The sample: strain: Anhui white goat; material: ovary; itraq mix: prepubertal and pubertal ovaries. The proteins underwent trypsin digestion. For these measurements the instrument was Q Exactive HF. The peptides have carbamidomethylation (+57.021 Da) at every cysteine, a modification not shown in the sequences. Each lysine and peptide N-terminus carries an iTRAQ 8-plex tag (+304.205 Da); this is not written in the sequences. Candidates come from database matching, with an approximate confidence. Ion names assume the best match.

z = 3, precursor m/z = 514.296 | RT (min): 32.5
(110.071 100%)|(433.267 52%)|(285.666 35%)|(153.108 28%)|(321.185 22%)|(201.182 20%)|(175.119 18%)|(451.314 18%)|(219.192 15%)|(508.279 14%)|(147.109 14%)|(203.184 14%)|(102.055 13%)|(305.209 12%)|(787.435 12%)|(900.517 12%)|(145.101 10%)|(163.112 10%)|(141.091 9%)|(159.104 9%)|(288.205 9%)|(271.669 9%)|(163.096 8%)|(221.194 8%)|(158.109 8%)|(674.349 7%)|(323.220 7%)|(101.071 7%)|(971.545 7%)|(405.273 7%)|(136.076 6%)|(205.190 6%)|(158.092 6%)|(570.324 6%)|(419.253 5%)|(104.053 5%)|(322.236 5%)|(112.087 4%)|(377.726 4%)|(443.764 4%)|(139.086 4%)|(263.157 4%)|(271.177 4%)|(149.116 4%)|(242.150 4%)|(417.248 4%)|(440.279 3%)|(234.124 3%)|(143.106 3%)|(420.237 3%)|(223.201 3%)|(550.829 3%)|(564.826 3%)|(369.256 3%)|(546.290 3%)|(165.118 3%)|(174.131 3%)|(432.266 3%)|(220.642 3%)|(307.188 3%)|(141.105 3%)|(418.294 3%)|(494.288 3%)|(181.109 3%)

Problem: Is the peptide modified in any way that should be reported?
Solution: None to report.

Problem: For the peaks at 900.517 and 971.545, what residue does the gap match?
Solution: Difference 71.028, in line with alanine (A) (residue mass 71.037).

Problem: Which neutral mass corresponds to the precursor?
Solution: Applying (m/z − 1.00728) × 3 yields 1539.866 Da.

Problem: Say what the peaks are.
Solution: 175.119 = y1, 288.205 = y2, 417.248 = y3, 546.290 = y4, 674.349 = y5, 787.435 = y6, 900.517 = y7, 971.545 = y8, 433.267 = b1, 570.324 = b2, 285.666 = b2^2+, 321.185 = b3^2+, 377.726 = b4^2+, 158.092 = y1-NH3, 271.177 = y2-NH3, 405.273 = a1, 242.150 = internal LQ, 101.071 = Q immonium, 102.055 = E immonium, 110.071 = H immonium, 112.087 = R-NH3 immonium

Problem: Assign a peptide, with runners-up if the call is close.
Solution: QHALLQEELR [99%]

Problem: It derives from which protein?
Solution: Rho guanine nucleotide exchange factor 2 (ARHGEF2, A0A452F6X7), residues 809 to 818 (shared; other genes: 1).